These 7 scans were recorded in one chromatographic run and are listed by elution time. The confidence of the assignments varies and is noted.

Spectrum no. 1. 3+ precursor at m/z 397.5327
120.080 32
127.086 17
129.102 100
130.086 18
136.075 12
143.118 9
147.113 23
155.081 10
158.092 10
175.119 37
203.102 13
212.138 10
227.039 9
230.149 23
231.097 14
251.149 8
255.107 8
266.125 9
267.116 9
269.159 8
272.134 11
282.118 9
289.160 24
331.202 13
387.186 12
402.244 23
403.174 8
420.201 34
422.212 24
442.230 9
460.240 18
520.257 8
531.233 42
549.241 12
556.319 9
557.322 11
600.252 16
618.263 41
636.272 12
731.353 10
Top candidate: no reliable match

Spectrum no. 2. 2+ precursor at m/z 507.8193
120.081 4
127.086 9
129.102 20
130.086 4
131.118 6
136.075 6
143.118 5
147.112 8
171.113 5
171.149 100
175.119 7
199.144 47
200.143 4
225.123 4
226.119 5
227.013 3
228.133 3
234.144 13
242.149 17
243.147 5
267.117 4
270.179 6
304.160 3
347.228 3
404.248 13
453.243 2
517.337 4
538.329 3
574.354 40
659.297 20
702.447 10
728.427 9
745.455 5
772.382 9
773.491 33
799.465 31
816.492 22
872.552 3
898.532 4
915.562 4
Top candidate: VVAK(carb)GLGLSK
Posterior probability: 90%
Ions assigned:
120.081 4 unassigned
127.086 9 unassigned
129.102 20 y1-H2O+
130.086 4 y1-NH3+
131.118 6 unassigned
136.075 6 unassigned
143.118 5 int(VA-CO)
147.112 8 y1+
171.113 5 int(VA)
171.149 100 a2+
175.119 7 unassigned
199.144 47 b2+
200.143 4 unassigned
225.123 4 unassigned
226.119 5 unassigned
227.013 3 unassigned
228.133 3 int(GLG)
234.144 13 y2+
242.149 17 unassigned
243.147 5 int(AK(carb))
267.117 4 unassigned
270.179 6 b3+
304.160 3 unassigned
347.228 3 y3+
404.248 13 y4+
453.243 2 unassigned
517.337 4 y5+
538.329 3 unassigned
574.354 40 y6+
659.297 20 unassigned
702.447 10 unassigned
728.427 9 y7-NH3+
745.455 5 y7+
772.382 9 unassigned
773.491 33 unassigned
799.465 31 y8-NH3+
816.492 22 y8+
872.552 3 unassigned
898.532 4 y9-NH3+
915.562 4 y9+

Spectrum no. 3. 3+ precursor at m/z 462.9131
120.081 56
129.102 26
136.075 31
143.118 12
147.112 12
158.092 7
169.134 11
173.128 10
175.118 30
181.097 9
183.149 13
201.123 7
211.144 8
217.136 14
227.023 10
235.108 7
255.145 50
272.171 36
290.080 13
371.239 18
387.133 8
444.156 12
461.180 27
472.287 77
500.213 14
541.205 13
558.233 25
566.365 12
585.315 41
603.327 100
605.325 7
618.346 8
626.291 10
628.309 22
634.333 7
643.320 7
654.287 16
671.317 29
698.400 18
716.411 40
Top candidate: (carb)-KC(cam)EPIIMTVPR
Posterior probability: 80%
Other possibilities: K(carb)C(cam)EPIIMTVPR (5%); something unlisted (15%)
The doubt is over which residue is modified.
Ions assigned under the best match:
120.081 56 unassigned
129.102 26 unassigned
136.075 31 unassigned
143.118 12 unassigned
147.112 12 unassigned
158.092 7 y1-NH3+
169.134 11 unassigned
173.128 10 int(TV-CO)
175.118 30 y1+
181.097 9 unassigned
183.149 13 int(PI-CO)
201.123 7 int(TV)
211.144 8 int(PI)
217.136 14 unassigned
227.023 10 unassigned
235.108 7 unassigned
255.145 50 y2-NH3+
272.171 36 y2+
290.080 13 int(C(cam)E)
371.239 18 y3+
387.133 8 int(C(cam)EP)
444.156 12 b3-NH3+
461.180 27 b3+
472.287 77 y4+
500.213 14 int(C(cam)EPI)
541.205 13 b4-NH3+
558.233 25 b4+
566.365 12 unassigned
585.315 41 y5-H2O+
603.327 100 y5+
605.325 7 unassigned
618.346 8 unassigned
626.291 10 unassigned
628.309 22 unassigned
634.333 7 unassigned
643.320 7 a5+
654.287 16 b5-NH3+
671.317 29 b5+
698.400 18 y6-H2O+
716.411 40 y6+

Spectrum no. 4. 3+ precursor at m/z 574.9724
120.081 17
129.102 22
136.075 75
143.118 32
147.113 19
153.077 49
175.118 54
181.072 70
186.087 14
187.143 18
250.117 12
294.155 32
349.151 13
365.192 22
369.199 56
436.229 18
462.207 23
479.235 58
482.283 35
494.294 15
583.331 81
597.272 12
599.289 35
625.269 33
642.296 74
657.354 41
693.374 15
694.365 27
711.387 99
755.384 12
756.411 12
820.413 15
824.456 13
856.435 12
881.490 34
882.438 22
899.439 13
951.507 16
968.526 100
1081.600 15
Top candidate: (carb)-HIANYISGIQTIGHR
Posterior probability: 90%
Ions assigned:
120.081 17 unassigned
129.102 22 unassigned
136.075 75 imm. Y
143.118 32 unassigned
147.113 19 unassigned
153.077 49 a1+
175.118 54 y1+
181.072 70 b1+
186.087 14 int(AN)
187.143 18 unassigned
250.117 12 unassigned
294.155 32 b2+
349.151 13 int(ANY)
365.192 22 b3+
369.199 56 y3+
436.229 18 unassigned
462.207 23 b4-NH3+
479.235 58 b4+
482.283 35 y4+
494.294 15 unassigned
583.331 81 y5+
597.272 12 unassigned
599.289 35 unassigned
625.269 33 b5-NH3+
642.296 74 b5+
657.354 41 unassigned
693.374 15 y6-H2O+
694.365 27 y6-NH3+
711.387 99 y6+
755.384 12 b6+
756.411 12 unassigned
820.413 15 unassigned
824.456 13 unassigned
856.435 12 unassigned
881.490 34 y8+
882.438 22 unassigned
899.439 13 b8+
951.507 16 y9-NH3+
968.526 100 y9+
1081.600 15 y10+

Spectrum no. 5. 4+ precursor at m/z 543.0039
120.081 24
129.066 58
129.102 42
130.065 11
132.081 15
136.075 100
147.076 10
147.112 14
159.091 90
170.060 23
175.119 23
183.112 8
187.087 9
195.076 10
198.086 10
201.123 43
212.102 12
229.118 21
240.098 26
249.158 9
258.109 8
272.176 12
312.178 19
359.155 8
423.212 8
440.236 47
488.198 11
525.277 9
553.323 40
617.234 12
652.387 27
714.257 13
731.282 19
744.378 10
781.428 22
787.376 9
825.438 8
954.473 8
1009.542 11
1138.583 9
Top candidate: KDDEENYLDLFSHK(carb)NMK
Posterior probability: 30%
Other possibilities: something unlisted (70%)
Ions assigned:
120.081 24 imm. F
129.066 58 unassigned
129.102 42 y1-H2O+
130.065 11 unassigned
132.081 15 unassigned
136.075 100 imm. Y
147.076 10 unassigned
147.112 14 y1+
159.091 90 unassigned
170.060 23 unassigned
175.119 23 unassigned
183.112 8 unassigned
187.087 9 unassigned
195.076 10 unassigned
198.086 10 unassigned
201.123 43 unassigned
212.102 12 unassigned
229.118 21 unassigned
240.098 26 unassigned
249.158 9 unassigned
258.109 8 unassigned
272.176 12 unassigned
312.178 19 unassigned
359.155 8 b3+
423.212 8 unassigned
440.236 47 unassigned
488.198 11 b4+
525.277 9 unassigned
553.323 40 unassigned
617.234 12 b5+
652.387 27 unassigned
714.257 13 b6-NH3+
731.282 19 b6+
744.378 10 unassigned
781.428 22 unassigned
787.376 9 y6+
825.438 8 unassigned
954.473 8 unassigned
1009.542 11 unassigned
1138.583 9 unassigned

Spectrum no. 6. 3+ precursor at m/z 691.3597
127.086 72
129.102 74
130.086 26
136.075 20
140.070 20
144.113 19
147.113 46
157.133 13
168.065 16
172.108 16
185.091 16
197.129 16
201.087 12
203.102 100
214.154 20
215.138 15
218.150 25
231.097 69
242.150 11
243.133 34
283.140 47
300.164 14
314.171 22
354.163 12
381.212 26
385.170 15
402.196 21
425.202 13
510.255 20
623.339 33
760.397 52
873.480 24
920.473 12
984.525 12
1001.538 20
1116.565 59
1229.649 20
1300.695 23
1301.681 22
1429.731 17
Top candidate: TEK(carb)QLEAIDQLHLEYAK
Posterior probability: 90%
Ions assigned:
127.086 72 unassigned
129.102 74 y1-H2O+
130.086 26 y1-NH3+
136.075 20 imm. Y
140.070 20 unassigned
144.113 19 unassigned
147.113 46 y1+
157.133 13 unassigned
168.065 16 unassigned
172.108 16 unassigned
185.091 16 unassigned
197.129 16 unassigned
201.087 12 int(EA)
203.102 100 a2+
214.154 20 int(QL-CO)
215.138 15 int(LE-CO)
218.150 25 y2+
231.097 69 b2+
242.150 11 int(QL)
243.133 34 int(LE)
283.140 47 unassigned
300.164 14 int(K(carb)Q)
314.171 22 int(LEA)
354.163 12 unassigned
381.212 26 y3+
385.170 15 b3-NH3+
402.196 21 b3+
425.202 13 unassigned
510.255 20 y4+
623.339 33 y5+
760.397 52 y6+
873.480 24 y7+
920.473 12 unassigned
984.525 12 unassigned
1001.538 20 y8+
1116.565 59 y9+
1229.649 20 y10+
1300.695 23 y11+
1301.681 22 unassigned
1429.731 17 y12+

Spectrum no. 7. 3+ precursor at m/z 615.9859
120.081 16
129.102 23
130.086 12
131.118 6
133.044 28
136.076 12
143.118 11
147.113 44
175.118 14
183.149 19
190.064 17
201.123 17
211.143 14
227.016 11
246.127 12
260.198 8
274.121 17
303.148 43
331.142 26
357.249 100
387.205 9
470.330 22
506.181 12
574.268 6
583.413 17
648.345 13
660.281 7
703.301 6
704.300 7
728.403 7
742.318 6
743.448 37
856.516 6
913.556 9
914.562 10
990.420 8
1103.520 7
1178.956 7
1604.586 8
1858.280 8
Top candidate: (cam)-C(cam)IKDEETGLC(cam)LLPLK
Posterior probability: 65%
Other possibilities: C(cam)IK(cam)DEETGLC(cam)LLPLK (5%); something unlisted (30%)
The doubt is over which residue is modified.
Ions assigned under the best match:
120.081 16 unassigned
129.102 23 y1-H2O+
130.086 12 y1-NH3+
131.118 6 unassigned
133.044 28 imm. C(cam)
136.076 12 unassigned
143.118 11 unassigned
147.113 44 y1+
175.118 14 unassigned
183.149 19 int(LP-CO)
190.064 17 a1+
201.123 17 unassigned
211.143 14 int(LP)
227.016 11 unassigned
246.127 12 int(LC(cam)-CO)
260.198 8 y2+
274.121 17 int(LC(cam))
303.148 43 a2+
331.142 26 b2+
357.249 100 y3+
387.205 9 int(LC(cam)L)
470.330 22 y4+
506.181 12 unassigned
574.268 6 b4+
583.413 17 y5+
648.345 13 unassigned
660.281 7 unassigned
703.301 6 b5+
704.300 7 unassigned
728.403 7 unassigned
742.318 6 unassigned
743.448 37 y6+
856.516 6 y7+
913.556 9 y8+
914.562 10 y8+ isotope
990.420 8 b8+
1103.520 7 b9+
1178.956 7 unassigned
1604.586 8 unassigned
1858.280 8 unassigned

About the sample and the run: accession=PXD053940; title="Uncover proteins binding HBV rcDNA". Source organism: Homo sapiens. Conditions of this sample: strain: HepG2-NTCP-K7; material: cell extract; time: 5 min; extract: streptavidin bead pull-down, urea elution. The protease here was trypsin. MS/MS on Orbitrap Exploris 480, fragmentation by HCD.